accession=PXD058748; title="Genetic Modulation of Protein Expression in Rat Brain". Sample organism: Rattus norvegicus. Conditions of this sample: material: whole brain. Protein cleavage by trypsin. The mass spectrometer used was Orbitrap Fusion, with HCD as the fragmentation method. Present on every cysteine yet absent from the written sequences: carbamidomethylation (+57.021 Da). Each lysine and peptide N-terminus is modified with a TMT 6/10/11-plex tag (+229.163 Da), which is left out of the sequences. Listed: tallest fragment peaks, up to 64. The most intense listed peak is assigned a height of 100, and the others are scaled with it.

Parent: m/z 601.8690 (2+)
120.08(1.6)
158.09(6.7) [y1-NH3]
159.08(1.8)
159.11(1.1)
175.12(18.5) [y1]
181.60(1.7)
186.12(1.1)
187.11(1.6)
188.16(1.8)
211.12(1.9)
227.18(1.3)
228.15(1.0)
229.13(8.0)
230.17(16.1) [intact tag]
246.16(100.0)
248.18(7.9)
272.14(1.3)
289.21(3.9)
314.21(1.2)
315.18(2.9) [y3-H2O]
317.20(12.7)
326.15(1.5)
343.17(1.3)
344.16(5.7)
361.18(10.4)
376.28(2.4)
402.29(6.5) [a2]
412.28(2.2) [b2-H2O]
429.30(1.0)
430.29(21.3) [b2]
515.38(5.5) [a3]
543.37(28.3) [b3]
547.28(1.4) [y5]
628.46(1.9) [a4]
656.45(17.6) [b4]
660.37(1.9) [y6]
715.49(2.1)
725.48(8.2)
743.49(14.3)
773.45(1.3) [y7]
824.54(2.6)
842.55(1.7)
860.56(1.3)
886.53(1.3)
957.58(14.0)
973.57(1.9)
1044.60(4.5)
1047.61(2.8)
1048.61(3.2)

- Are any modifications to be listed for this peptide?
  No, nothing to report.

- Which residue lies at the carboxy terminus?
  Arginine (R)

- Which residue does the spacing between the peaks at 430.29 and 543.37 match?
  A gap of 113.08 fits leucine or isoleucine (L/I), residue mass 113.08.

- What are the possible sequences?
  VTLLVDGTR (confidence 95%)

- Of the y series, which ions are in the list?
  y1, y5, y6 and y7.